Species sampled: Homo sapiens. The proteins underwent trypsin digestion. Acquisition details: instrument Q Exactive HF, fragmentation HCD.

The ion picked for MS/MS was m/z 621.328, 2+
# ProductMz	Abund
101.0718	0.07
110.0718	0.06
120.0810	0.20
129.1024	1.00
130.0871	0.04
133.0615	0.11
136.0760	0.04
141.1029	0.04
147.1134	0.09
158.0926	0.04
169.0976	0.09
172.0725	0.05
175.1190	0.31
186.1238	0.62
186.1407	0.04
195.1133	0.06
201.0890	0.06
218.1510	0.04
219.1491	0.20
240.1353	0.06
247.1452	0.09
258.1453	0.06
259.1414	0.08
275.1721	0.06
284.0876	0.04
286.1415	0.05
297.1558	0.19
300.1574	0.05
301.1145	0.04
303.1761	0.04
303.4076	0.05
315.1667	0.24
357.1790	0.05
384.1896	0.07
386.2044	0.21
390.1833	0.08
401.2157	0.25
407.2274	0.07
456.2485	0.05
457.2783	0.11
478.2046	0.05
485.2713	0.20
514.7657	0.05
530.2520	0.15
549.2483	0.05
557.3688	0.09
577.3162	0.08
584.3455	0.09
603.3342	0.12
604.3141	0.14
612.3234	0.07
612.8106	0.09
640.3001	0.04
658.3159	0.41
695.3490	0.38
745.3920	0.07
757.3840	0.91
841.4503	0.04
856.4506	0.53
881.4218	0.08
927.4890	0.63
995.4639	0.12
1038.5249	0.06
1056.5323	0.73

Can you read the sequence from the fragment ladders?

Precursor at m/z 621.328 and 2+, hence neutral mass 1240.641 Da.

y series from the C-terminal end, starting value H2O + H+ (19.018):
y1 175.1190: +156.1012 = R
y3 401.2157: +226.0967 = perhaps E + P (order unknown)
y4 530.2520: +129.0363 = E
y5 658.3159: +128.0639 = Q
y6 757.3840: +99.0681 = V
y7 856.4506: +99.0666 = V
y8 927.4890: +71.0384 = A
y9 1056.5323: +129.0433 = E
Between the last y ion and the whole peptide (MH+): 185.12 = perhaps G + K (order unknown)

Stepping through the b ions from the N-terminus, beginning from a proton (1.007):
b2 186.1238: +185.1165 = perhaps G + K (order unknown)
b3 315.1667: +129.0429 = E
b4 386.2044: +71.0377 = A
b5 485.2713: +99.0669 = V
b6 584.3455: +99.0742 = V
b8 841.4503: +257.1048 = perhaps A + W, or E + Q (order unknown)
Taking water and the last b ion from MH+ leaves 382.19 = residues left unassigned

Putting the steps together: [185.1165 Da]EAVVQE[226.0967 Da]R. This is not a full sequence.

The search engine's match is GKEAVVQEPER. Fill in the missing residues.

Gap 185.1165 -> GK (185.116)
Gap 226.0967 -> PE (226.095)
Whole peptide: calculated 1240.641 Da, measured 1240.641.

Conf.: confident
What each peak is: imm(Q) (101.07), y1-17 (158.09), b2-17 (169.10), y1 (175.12), b2 (186.12), internal EA (201.09), internal KE-18 (240.14), internal KE (258.15), b3-18 (297.16), internal EAV (300.16), b3 (315.17), internal VQE (357.18), y3-17 (384.19), b4 (386.20), y3 (401.22), internal VVQE (456.25), a5 (457.28), b5 (485.27), y4 (530.25), b6 (584.35), precursor-18^2+ (612.32), precursor-17^2+ (612.81), y5-18 (640.30), y5 (658.32), y6 (757.38), b8 (841.45), y7 (856.45), y8 (927.49), y9-18 (1038.52), y9 (1056.53)